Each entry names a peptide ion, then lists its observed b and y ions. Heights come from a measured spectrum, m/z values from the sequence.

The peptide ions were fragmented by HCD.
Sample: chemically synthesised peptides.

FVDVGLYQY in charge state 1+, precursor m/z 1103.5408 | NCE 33
Masse 922.467, Int. 20 [b8]
Masse 794.408, Int. 80 [b7]
Masse 742.377, Int. 20 [y6]
Masse 643.309, Int. 20 [y5]
Masse 631.345, Int. 280 [b6]
Masse 518.261, Int. 380 [b5]
Masse 473.203, Int. 140 [y3]
Masse 461.239, Int. 100 [b4]
Masse 362.171, Int. 999 [b3]
Masse 310.140, Int. 290 [y2]
Masse 247.144, Int. 310 [b2]
Masse 182.081, Int. 40 [y1]

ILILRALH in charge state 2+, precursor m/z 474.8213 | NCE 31
Masse 835.551, Int. 420 [y7]
Masse 793.566, Int. 190 [b7]
Masse 722.467, Int. 999 [y6]
Masse 680.482, Int. 140 [b6]
Masse 609.383, Int. 380 [y5]
Masse 496.299, Int. 80 [y4]
Masse 418.279, Int. 270 [y7 2+]
Masse 361.737, Int. 150 [y6 2+]
Masse 340.259, Int. 20 [b3]
Masse 340.198, Int. 20 [y3]
Masse 269.161, Int. 20 [y2]
Masse 227.175, Int. 280 [b2]
Masse 156.077, Int. 410 [y1]

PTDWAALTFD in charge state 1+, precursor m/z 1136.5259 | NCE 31
Masse 856.420, Int. 80 [b8]
Masse 755.372, Int. 200 [b7]
Masse 642.288, Int. 739 [b6]
Masse 571.251, Int. 549 [b5]
Masse 500.214, Int. 330 [b4]
Masse 382.161, Int. 30 [y3]
Masse 314.135, Int. 999 [b3]
Masse 281.113, Int. 30 [y2]
Masse 199.108, Int. 100 [b2]

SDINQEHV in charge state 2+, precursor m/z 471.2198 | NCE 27
Masse 854.400, Int. 100 [y7]
Masse 739.373, Int. 649 [y6]
Masse 626.289, Int. 999 [y5]
Masse 512.246, Int. 190 [y4]
Masse 384.188, Int. 130 [y3]
Masse 370.190, Int. 180 [y6 2+]
Masse 316.150, Int. 90 [b3]
Masse 255.145, Int. 190 [y2]
Masse 203.066, Int. 350 [b2]
Masse 118.086, Int. 40 [y1]

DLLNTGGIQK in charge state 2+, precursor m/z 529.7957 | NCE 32
Masse 830.473, Int. 629 [y8]
Masse 717.389, Int. 989 [y7]
Masse 603.346, Int. 450 [y6]
Masse 557.293, Int. 20 [b5]
Masse 502.298, Int. 300 [y5]
Masse 456.245, Int. 20 [b4]
Masse 445.277, Int. 70 [y4]
Masse 415.740, Int. 30 [y8 2+]
Masse 388.255, Int. 50 [y3]
Masse 342.202, Int. 100 [b3]
Masse 275.171, Int. 150 [y2]
Masse 229.118, Int. 999 [b2]
Masse 147.113, Int. 110 [y1]

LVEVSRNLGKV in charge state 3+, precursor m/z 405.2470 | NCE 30
Masse 1001.574, Int. 80 [y9]
Masse 872.531, Int. 180 [y8]
Masse 798.447, Int. 60 [b7]
Masse 773.463, Int. 380 [y7]
Masse 550.825, Int. 350 [y10 2+]
Masse 530.330, Int. 30 [y5]
Masse 501.291, Int. 999 [y9 2+]
Masse 436.769, Int. 250 [y8 2+]
Masse 387.235, Int. 170 [y7 2+]
Masse 342.202, Int. 40 [b3]
Masse 303.203, Int. 140 [y3]
Masse 246.181, Int. 180 [y2]
Masse 213.160, Int. 280 [b2]
Masse 118.086, Int. 120 [y1]

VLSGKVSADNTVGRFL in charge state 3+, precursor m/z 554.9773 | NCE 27
Masse 1178.616, Int. 60 [y11]
Masse 1079.548, Int. 130 [y10]
Masse 1072.563, Int. 20 [b11]
Masse 992.516, Int. 40 [y9]
Masse 971.516, Int. 50 [b10]
Masse 921.479, Int. 40 [y8]
Masse 857.473, Int. 50 [b9]
Masse 806.452, Int. 70 [y7]
Masse 782.428, Int. 190 [y15 2+]
Masse 742.446, Int. 20 [b8]
Masse 725.886, Int. 999 [y14 2+]
Masse 692.881, Int. 10 [b14 2+]
Masse 692.409, Int. 100 [y6]
Masse 682.370, Int. 60 [y13 2+]
Masse 653.859, Int. 30 [y12 2+]
Masse 591.361, Int. 330 [y5]
Masse 584.377, Int. 10 [b6]
Masse 536.785, Int. 50 [b11 2+]
Masse 492.293, Int. 490 [y4]
Masse 486.261, Int. 30 [b10 2+]
Masse 485.308, Int. 20 [b5]
Masse 435.271, Int. 20 [y3]
Masse 346.708, Int. 10 [y6 2+]
Masse 300.192, Int. 20 [b3]
Masse 296.184, Int. 40 [y5 2+]
Masse 279.170, Int. 20 [y2]
Masse 213.160, Int. 290 [b2]
Masse 132.102, Int. 40 [y1]

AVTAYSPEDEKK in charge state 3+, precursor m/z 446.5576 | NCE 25
Masse 1066.505, Int. 20 [y9]
Masse 995.468, Int. 320 [y8]
Masse 832.405, Int. 340 [y7]
Masse 745.373, Int. 480 [y6]
Masse 648.320, Int. 40 [y5]
Masse 633.814, Int. 30 [y11 2+]
Masse 584.280, Int. 999 [y10 2+]
Masse 533.756, Int. 210 [y9 2+]
Masse 519.277, Int. 70 [y4]
Masse 498.238, Int. 410 [y8 2+]
Masse 416.706, Int. 120 [y7 2+]
Masse 404.250, Int. 40 [y3]
Masse 373.190, Int. 210 [y6 2+]
Masse 275.208, Int. 60 [y2]
Masse 272.160, Int. 40 [b3]
Masse 171.113, Int. 400 [b2]
Masse 147.113, Int. 30 [y1]

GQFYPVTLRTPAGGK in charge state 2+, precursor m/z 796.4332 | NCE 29
Masse 1406.779, Int. 53 [y13]
Masse 1259.711, Int. 116 [y12]
Masse 1096.647, Int. 999 [y11]
Masse 1062.573, Int. 21 [b9]
Masse 999.595, Int. 74 [y10]
Masse 900.526, Int. 126 [y9]
Masse 799.478, Int. 42 [y8]
Masse 703.893, Int. 74 [y13 2+]
Masse 692.340, Int. 11 [b6]
Masse 686.394, Int. 53 [y7]
Masse 630.359, Int. 210 [y12 2+]
Masse 548.827, Int. 379 [y11 2+]
Masse 530.293, Int. 32 [y6]
Masse 496.219, Int. 21 [b4]
Masse 429.246, Int. 32 [y5]
Masse 333.156, Int. 547 [b3]
Masse 261.156, Int. 53 [y3]
Masse 204.134, Int. 32 [y2]
Masse 186.087, Int. 515 [b2]
Masse 147.113, Int. 53 [y1]

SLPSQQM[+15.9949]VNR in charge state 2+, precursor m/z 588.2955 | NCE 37
Masse 975.468, Int. 500 [y8]
Masse 878.415, Int. 999 [y7]
Masse 791.383, Int. 366 [y6]
Masse 663.324, Int. 483 [y5]
Masse 535.266, Int. 283 [y4]
Masse 488.237, Int. 666 [y8 2+]
Masse 439.711, Int. 33 [y7 2+]
Masse 396.195, Int. 50 [y6 2+]
Masse 388.230, Int. 283 [y3]
Masse 332.166, Int. 17 [y5 2+]
Masse 289.162, Int. 300 [y2]
Masse 201.123, Int. 166 [b2]
Masse 175.119, Int. 300 [y1]

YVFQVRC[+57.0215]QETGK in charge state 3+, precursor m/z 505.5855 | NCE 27
Masse 676.343, Int. 170 [y11 2+]
Masse 626.809, Int. 999 [y10 2+]
Masse 553.275, Int. 70 [y9 2+]
Masse 489.245, Int. 40 [y8 2+]
Masse 439.711, Int. 10 [y7 2+]
Masse 305.182, Int. 30 [y3]
Masse 263.139, Int. 90 [b2]
Masse 204.134, Int. 20 [y2]
Masse 147.113, Int. 10 [y1]